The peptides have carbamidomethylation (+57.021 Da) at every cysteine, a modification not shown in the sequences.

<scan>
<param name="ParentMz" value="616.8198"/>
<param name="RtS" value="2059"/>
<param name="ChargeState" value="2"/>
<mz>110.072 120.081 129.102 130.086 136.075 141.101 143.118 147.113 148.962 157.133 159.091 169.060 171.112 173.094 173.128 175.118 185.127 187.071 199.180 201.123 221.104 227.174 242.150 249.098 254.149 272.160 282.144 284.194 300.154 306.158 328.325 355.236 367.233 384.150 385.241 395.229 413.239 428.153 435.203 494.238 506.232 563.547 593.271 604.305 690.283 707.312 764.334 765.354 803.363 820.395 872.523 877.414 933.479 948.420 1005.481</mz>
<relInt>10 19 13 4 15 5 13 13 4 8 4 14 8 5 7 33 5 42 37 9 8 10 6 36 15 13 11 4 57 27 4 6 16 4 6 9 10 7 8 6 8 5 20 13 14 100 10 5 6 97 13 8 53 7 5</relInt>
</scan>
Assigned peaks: 175.118 is y1 +R; 306.158 is y2 +M; 435.203 is y3 +E; 593.271 is y5 +SA; 707.312 is y6 +N; 820.395 is y7 +I; 933.479 is y8 +I; 187.071 is b2 +EG; 300.154 is b3 +I; 413.239 is b4 +I; 690.283 is y6-NH3; 803.363 is y7-NH3; 169.060 is b2-H2O; 282.144 is b3-H2O; 395.229 is b4-H2O; 272.160 is a3; 385.241 is a4; 143.118 is int. GI-CO; 171.112 is int. GI; 199.180 is int. II-CO; 227.174 is int. II; 284.194 is int. GII
Peptide call: EGIIINSAEMR
Confidence: 99%
Modified residues: none
Share of listed intensity explained: 66%
Backbone bonds with an ion: 8 of 10
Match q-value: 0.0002
Observed mass: 1231.625 Da

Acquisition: Proteolysis: trypsin. Fragment spectra were generated by HCD and measured on Q Exactive.